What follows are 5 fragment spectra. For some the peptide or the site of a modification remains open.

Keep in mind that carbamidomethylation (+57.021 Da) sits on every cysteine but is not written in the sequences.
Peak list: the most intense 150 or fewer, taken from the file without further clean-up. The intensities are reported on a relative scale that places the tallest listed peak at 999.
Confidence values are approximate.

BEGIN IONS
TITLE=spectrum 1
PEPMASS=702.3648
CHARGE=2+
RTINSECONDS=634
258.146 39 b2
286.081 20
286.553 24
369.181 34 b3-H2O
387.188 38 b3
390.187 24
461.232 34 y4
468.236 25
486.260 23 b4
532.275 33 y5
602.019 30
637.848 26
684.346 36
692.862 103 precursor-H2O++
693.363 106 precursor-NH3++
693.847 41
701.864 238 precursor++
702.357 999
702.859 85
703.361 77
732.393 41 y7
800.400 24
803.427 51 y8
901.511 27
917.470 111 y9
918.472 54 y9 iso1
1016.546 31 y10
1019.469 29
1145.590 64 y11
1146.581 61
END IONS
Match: EKEVNASIAANEK with an M+1 precursor - confident
Chemical formula: C58H99N17O23
Explained intensity: 40%
Backbone bonds with an ion: 7 of 12

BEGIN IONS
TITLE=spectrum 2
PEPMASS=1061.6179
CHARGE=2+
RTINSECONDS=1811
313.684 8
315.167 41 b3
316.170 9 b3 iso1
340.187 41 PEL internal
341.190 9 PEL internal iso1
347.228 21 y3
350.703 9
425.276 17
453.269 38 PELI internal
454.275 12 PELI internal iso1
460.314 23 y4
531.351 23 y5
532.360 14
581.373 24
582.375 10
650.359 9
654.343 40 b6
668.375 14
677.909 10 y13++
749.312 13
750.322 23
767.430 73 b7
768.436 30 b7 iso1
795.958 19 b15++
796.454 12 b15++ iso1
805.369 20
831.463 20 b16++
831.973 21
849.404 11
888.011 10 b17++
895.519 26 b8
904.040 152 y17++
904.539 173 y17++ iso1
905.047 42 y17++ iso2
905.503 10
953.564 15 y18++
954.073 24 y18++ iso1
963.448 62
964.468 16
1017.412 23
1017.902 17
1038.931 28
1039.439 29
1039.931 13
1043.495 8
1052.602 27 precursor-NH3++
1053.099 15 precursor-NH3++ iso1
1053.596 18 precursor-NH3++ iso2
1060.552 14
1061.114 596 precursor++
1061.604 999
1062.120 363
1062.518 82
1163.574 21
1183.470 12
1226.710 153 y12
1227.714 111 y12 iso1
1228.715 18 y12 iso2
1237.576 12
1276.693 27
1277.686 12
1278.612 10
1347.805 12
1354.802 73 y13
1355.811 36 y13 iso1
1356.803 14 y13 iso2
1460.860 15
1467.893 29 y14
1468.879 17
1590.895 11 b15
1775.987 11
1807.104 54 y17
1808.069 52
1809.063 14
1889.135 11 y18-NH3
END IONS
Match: SQVPELIKPSQGINVALLSK with an M+1 precursor - fairly confident
Chemical formula: C95H165N25O29
Explained intensity: 49%
Backbone bonds with an ion: 8 of 19

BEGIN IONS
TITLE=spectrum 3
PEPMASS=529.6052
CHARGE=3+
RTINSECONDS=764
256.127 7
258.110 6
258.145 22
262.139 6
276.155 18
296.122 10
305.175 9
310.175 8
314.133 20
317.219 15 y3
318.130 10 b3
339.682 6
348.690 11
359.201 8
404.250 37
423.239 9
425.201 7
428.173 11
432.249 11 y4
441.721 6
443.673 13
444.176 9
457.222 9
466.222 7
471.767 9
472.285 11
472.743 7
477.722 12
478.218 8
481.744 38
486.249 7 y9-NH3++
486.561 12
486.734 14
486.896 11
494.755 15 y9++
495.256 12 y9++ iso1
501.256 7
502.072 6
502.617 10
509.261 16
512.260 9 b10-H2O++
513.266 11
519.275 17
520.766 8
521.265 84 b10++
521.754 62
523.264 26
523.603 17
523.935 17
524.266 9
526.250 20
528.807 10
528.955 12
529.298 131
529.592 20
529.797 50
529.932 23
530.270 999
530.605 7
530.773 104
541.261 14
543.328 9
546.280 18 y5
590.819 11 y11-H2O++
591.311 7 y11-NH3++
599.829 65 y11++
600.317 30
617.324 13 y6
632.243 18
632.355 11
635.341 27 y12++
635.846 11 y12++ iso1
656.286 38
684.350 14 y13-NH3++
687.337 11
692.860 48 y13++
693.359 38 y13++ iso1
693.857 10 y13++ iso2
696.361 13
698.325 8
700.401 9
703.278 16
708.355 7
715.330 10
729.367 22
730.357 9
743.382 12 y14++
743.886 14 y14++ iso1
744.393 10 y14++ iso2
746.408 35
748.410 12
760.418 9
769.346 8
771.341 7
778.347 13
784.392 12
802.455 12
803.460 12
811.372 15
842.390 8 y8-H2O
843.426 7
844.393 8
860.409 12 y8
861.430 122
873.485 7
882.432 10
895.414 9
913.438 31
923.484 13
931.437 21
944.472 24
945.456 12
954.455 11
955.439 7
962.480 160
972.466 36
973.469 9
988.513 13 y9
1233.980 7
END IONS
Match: TTDAPIKNEANN(deam)GLK - fairly confident
Chemical formula: C66H111N19O26
Explained intensity: 15%
Backbone bonds with an ion: 10 of 14

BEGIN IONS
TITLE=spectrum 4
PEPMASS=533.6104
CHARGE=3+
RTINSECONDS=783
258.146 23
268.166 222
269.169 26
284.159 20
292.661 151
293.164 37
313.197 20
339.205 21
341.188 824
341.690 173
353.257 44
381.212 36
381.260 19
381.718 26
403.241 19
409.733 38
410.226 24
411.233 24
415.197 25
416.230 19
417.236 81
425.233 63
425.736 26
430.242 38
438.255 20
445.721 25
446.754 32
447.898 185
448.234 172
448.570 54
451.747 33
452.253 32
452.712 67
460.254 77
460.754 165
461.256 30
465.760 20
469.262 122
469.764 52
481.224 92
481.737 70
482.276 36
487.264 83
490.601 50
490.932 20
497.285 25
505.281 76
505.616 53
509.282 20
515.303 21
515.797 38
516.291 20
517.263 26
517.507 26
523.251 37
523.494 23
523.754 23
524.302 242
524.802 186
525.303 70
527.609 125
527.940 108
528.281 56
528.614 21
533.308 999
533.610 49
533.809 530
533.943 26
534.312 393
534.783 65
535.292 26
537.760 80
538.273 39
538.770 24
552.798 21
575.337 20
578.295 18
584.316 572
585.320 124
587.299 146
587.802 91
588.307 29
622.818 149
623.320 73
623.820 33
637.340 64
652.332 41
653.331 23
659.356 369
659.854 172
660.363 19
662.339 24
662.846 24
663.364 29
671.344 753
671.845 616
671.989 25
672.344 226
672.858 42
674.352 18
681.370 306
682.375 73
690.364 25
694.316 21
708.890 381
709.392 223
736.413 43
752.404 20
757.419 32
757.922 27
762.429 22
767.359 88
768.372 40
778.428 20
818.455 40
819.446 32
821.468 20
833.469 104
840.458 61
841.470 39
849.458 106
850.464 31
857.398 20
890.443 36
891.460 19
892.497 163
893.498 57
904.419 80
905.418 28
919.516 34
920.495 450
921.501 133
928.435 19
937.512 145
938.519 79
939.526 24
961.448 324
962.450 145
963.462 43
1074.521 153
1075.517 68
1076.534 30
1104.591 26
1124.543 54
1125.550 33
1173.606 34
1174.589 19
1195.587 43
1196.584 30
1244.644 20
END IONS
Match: unassigned

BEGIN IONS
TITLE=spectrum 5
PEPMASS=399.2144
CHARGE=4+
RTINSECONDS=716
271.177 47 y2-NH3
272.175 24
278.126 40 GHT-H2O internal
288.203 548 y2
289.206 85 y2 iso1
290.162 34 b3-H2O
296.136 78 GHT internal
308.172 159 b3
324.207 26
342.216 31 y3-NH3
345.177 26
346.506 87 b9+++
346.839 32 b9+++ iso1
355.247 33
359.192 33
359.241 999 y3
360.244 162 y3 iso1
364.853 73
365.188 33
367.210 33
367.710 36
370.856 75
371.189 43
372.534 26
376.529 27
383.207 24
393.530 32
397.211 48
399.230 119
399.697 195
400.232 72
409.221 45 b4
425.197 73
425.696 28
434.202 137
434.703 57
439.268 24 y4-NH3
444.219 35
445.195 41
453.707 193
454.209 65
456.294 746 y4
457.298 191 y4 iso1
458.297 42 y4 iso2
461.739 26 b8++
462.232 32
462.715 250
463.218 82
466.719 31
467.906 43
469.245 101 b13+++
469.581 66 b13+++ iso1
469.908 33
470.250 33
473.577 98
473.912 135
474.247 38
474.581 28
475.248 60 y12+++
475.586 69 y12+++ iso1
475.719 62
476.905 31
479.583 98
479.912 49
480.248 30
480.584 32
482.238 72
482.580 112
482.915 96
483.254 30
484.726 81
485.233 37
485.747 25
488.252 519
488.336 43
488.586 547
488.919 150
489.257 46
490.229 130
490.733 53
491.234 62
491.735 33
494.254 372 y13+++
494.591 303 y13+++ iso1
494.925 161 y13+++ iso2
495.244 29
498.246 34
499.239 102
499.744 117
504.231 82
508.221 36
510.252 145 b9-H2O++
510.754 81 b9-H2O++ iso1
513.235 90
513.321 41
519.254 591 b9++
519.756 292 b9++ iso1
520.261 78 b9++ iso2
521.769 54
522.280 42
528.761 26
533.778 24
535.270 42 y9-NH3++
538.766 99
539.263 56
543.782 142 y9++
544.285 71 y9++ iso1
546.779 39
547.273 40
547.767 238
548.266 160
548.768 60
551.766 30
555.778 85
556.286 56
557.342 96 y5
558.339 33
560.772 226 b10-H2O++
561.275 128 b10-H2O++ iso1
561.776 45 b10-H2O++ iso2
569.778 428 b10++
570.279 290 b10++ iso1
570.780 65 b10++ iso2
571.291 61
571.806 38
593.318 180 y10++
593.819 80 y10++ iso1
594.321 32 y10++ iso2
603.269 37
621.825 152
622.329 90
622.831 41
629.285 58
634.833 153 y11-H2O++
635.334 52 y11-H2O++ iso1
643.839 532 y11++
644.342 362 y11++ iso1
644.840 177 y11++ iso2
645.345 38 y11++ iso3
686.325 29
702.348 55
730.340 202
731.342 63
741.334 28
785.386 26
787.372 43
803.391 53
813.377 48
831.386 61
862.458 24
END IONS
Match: IGHTVEREDTPAVR(me) - fairly confident
Chemical formula: C67H112N22O23
Explained intensity: 54%
Backbone bonds with an ion: 11 of 13

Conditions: Digestion protease: trypsin. The measurements used Orbitrap Exploris 480 as the mass spectrometer and HCD for fragmentation.